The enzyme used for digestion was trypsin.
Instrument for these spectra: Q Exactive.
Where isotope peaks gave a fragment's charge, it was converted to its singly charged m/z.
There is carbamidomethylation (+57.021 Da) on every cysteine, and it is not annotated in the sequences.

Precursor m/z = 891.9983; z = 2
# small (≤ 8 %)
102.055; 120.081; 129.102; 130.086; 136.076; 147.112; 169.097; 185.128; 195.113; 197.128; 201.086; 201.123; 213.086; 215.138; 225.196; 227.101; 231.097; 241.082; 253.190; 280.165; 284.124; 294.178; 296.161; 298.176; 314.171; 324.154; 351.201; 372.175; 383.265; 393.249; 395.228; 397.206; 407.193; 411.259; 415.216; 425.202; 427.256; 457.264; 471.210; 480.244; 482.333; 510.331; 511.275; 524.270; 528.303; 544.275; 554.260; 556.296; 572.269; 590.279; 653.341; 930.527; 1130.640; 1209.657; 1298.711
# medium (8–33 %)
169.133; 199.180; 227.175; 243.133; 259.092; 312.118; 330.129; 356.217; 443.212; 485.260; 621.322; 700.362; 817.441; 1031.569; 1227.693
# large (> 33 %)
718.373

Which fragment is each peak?
m/z 102.055: imm. E
m/z 120.081: imm. F
m/z 129.102: y1-H2O
m/z 130.086: y1-NH3
m/z 147.112: y1
m/z 169.097: internal AP
m/z 169.133: internal PV-CO
m/z 195.113: internal PP
m/z 197.128: internal PV
m/z 199.180: a2
m/z 201.086: internal EA
m/z 201.123: internal VT
m/z 213.086: internal ET-H2O
m/z 215.138: internal TI
m/z 227.101: internal PE
m/z 227.175: b2
m/z 231.097: internal ET
m/z 241.082: internal EE-H2O
m/z 243.133: internal IE
m/z 259.092: internal EE
m/z 280.165: internal PVT-H2O
m/z 294.178: y2
m/z 298.176: internal PVT
m/z 312.118: internal EEA-H2O
m/z 324.154: internal PPE
m/z 330.129: internal EEA
m/z 356.217: b3
m/z 372.175: internal IEE
m/z 395.228: y3
m/z 397.206: internal EAPV
m/z 411.259: internal PVTI
m/z 425.202: internal PPET
m/z 443.212: internal IEEA
m/z 457.264: a4
m/z 485.260: b4
m/z 524.270: y4
m/z 528.303: a5
m/z 556.296: b5
m/z 572.269: internal PPETF
m/z 621.322: y5
m/z 700.362: y6-H2O
m/z 718.373: y6
m/z 817.441: y7
m/z 930.527: y8
m/z 1031.569: y9
m/z 1130.640: y10
m/z 1227.693: y11

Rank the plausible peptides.
IIEEAPVTIVPPETFK (99%)

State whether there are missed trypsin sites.
It has none.

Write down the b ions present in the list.
b2, b3, b4 and b5.

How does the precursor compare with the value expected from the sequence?
Theoretical m/z = 891.9980, thus error = +0.3 ppm.

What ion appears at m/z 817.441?
Peak m/z 817.441 -> y7: the last 7 residues (VPPETFK), charge 1+.